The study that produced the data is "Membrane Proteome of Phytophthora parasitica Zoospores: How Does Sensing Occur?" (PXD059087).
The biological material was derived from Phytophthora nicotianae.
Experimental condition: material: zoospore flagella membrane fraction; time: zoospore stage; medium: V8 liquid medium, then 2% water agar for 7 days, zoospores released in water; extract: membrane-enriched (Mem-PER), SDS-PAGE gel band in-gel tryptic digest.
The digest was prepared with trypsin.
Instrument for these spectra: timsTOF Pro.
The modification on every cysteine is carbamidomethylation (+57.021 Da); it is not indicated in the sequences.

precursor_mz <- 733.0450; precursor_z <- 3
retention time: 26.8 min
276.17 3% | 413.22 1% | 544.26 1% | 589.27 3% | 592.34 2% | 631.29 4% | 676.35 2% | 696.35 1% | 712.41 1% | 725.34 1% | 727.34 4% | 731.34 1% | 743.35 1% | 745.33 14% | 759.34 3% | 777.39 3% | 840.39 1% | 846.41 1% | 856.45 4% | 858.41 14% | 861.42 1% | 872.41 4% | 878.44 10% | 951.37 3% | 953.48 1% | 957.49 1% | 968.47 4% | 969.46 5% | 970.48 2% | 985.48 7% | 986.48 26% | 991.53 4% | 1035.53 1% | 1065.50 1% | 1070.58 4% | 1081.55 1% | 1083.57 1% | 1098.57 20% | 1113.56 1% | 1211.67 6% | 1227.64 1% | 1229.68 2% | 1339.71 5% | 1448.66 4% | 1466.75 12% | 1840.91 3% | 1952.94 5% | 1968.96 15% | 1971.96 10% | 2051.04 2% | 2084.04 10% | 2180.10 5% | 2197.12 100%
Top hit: LLEDKEQELLQLNSMHEK
Posterior probability: 0.99
Competing matches: none close
Mods: none | Explained intensity: 68% | Cleavages seen: 11 of 17 | Precursor neutral mass: 2196.113 Da
Annotated peaks:
y3 413.22
y4 544.26
y5 631.29
y6 745.33
y7 858.41
y8 986.48
y17 2084.04
b7 856.45
b8 985.48
b9 1098.57
b10 1211.67
b11 1339.71
b17 2051.04
y8-NH3 969.46
y16-H2O 1952.94
b8-NH3 968.47
b9-NH3 1081.55
a8 957.49
a9 1070.58
prec 2197.12
Likely interfering peptide: MTDQITTMEGAIR [z=2] - b5 589.27, y6 676.35, y7 777.39, y8 878.44, y9 991.53